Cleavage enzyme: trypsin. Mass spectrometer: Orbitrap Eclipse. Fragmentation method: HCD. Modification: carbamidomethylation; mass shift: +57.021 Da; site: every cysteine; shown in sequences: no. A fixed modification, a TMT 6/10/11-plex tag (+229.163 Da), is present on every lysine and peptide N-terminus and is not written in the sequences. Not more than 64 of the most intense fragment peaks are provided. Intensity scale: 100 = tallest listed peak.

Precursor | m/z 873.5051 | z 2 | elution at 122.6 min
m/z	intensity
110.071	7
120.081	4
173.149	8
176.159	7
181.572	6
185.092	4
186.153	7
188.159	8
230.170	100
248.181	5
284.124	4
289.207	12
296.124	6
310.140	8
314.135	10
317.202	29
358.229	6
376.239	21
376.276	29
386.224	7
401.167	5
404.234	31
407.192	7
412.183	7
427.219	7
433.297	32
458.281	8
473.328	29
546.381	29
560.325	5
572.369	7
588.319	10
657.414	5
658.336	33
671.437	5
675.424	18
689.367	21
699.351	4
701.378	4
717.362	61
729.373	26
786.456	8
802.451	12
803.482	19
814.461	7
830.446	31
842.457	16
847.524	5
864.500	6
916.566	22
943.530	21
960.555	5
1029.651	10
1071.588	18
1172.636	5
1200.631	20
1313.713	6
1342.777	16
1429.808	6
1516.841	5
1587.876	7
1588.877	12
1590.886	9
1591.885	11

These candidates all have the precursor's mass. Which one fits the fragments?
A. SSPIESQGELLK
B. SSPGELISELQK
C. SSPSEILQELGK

Option C, SSPSEILQELGK. Matching the b and y ions to the spectrum gives 7 for A, 5 for B and 18 for C.

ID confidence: confident, 99%
Fragment ions:
- whole tag, 230.170
- b5, 717.362
- y2, 433.297
- b6, 830.446
- b2, 404.234
- y1, 376.276
- b1, 317.202
- y3, 546.381
- y6, 916.566
- a5, 689.367
- a2, 376.239
- b7, 943.530
- b9, 1200.631
- y5, 803.482
- b8, 1071.588
- y4, 675.424
- y10, 1342.777
- a1, 289.207
- a6, 802.451
- b4, 588.319
- y7, 1029.651
- internal PSE, 314.135
- y5-NH3, 786.456
- internal PSEI, 427.219
- b2-H2O, 386.224
- b10, 1313.713
- internal PSE-H2O, 296.124
- y11, 1429.808
- precursor-H2O++, 864.500
- a4, 560.325
- internal SPSE, 401.167
- a9, 1172.636
- y4-H2O, 657.414
- b5-H2O, 699.351
- internal SP, 185.092